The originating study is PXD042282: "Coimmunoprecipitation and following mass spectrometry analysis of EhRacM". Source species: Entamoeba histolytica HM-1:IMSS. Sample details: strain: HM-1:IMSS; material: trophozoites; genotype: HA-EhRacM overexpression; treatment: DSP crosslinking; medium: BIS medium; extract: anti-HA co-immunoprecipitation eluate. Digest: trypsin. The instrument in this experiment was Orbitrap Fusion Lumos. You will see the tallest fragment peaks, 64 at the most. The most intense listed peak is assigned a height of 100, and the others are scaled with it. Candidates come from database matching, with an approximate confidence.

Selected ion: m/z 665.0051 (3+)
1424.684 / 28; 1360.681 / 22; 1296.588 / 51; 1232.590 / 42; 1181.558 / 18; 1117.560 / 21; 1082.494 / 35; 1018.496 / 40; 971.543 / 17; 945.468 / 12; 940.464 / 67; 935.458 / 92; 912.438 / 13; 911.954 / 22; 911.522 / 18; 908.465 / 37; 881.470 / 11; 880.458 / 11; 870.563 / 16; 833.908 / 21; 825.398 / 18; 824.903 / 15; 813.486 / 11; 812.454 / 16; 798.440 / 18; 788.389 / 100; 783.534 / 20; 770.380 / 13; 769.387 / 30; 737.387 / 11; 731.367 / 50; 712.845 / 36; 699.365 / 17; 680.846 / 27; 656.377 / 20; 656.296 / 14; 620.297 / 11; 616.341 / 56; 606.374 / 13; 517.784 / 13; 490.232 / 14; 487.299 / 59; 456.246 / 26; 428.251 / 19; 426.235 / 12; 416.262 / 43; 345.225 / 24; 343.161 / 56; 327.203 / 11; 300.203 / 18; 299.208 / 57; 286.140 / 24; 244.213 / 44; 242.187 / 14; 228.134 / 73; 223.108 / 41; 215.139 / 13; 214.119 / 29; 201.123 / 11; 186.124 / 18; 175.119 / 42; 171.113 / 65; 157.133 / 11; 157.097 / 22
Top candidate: IGGVEIKDVM(ox)FGDEAAAVR (prob. 0.99)
Share of listed intensity explained: 79%
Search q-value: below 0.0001
From protein: Actin-related protein 2 (EHI_111050, C4M5I6)
Protein positions: 42-60
Organism: Entamoeba histolytica
Precursor neutral mass: 1991.993 Da
Residues whose order the peaks leave open: A17-V18
Labelled peaks:
157.097: GV internal
171.113: b(2)+
175.119: y(1)+
214.119: GGV internal
228.134: b(3)+
242.187: IK internal
286.140: GVE internal
299.208: a(4)+
327.203: b(4)+
343.161: GGVE internal
345.225: y(3)+
416.262: y(4)+
428.251: a(5)+
456.246: b(5)+
487.299: y(5)+
490.232: KDVM(ox) internal
616.341: y(6)+
680.846: y(13)-CH4SO++
712.845: y(13)++
731.367: y(7)+
737.387: y(14)-CH4SO++
769.387: y(14)++
770.380: y(8)-H2O+
788.389: y(8)+
812.454: b(8)+
824.903: b(16)++
825.398: y(15)-NH3++
833.908: y(15)++
908.465: y(18)-CH4SO++
911.522: b(9)+
911.954: y(17)++
935.458: y(9)+
940.464: y(18)++
1018.496: y(10)-CH4SO+
1082.494: y(10)+
1117.560: y(11)-CH4SO+
1181.558: y(11)+
1232.590: y(12)-CH4SO+
1296.588: y(12)+
1360.681: y(13)-CH4SO+
1424.684: y(13)+